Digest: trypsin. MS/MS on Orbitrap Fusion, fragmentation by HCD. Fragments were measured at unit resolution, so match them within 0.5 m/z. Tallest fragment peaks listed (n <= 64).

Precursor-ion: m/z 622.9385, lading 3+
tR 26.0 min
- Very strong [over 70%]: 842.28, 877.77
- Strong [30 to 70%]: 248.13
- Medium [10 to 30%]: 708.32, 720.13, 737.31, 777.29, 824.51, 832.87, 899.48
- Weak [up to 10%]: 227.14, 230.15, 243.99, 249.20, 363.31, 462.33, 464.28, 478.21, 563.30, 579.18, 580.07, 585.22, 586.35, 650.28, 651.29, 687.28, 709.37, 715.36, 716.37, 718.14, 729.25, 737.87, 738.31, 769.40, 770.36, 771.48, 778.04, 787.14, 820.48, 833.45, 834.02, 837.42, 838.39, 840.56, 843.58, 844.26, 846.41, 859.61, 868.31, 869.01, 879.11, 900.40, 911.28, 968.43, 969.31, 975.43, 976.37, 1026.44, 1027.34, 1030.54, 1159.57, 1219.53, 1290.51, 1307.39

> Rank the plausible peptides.
LAEDRQGEMEEDTDTK - 99%

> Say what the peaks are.
ion	m/z
y2-H2O	230.15
y2	248.13
y3	363.31
y4	464.28
y6	708.32
y6 iso1	709.37
y12 2+	720.13
y13 2+	777.29
y14-H2O 2+	832.87
y7	837.42
y7 iso1	838.39
y14 2+	842.28
y15 2+	877.77
b8	899.48
b8 iso1	900.40
y8	968.43
y8 iso1	969.31
b9	1030.54
b10	1159.57

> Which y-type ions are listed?
y2, y3, y4, y6, y7, y8, y12, y13, y14 and y15.